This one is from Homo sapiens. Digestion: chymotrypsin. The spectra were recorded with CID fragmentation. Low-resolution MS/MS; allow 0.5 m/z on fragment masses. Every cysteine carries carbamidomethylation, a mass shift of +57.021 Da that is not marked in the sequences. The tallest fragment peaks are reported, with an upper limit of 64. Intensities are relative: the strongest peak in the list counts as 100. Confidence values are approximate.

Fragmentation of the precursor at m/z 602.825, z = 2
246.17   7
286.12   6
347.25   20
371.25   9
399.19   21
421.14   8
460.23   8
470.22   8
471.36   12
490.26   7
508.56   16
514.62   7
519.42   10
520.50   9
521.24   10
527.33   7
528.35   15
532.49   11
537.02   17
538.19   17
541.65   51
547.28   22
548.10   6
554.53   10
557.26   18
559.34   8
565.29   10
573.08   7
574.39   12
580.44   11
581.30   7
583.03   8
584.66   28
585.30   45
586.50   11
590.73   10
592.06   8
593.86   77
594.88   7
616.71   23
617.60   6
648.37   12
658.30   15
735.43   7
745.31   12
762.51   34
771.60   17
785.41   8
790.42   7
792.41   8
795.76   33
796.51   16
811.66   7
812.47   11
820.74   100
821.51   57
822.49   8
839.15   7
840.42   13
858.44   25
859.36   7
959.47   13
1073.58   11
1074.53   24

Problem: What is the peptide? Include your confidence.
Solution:
1. IADLGSTSITNL | 99%

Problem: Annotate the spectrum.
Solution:
- y2, 246.17
- y3, 347.25
- y4, 460.23
- b5, 470.22
- y5, 547.28
- y5 iso1, 548.10
- b6, 557.26
- precursor-H2O++, 593.86
- y6, 648.37
- b7, 658.30
- y7, 735.43
- b8, 745.31
- y8, 792.41
- b9-H2O, 840.42
- b9, 858.44
- b9 iso1, 859.36
- b10, 959.47
- b11, 1073.58
- y11-NH3, 1074.53

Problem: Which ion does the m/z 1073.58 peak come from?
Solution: The m/z 1073.58 peak is b11, meaning the first 11 residues (IADLGSTSITN), charge 1+.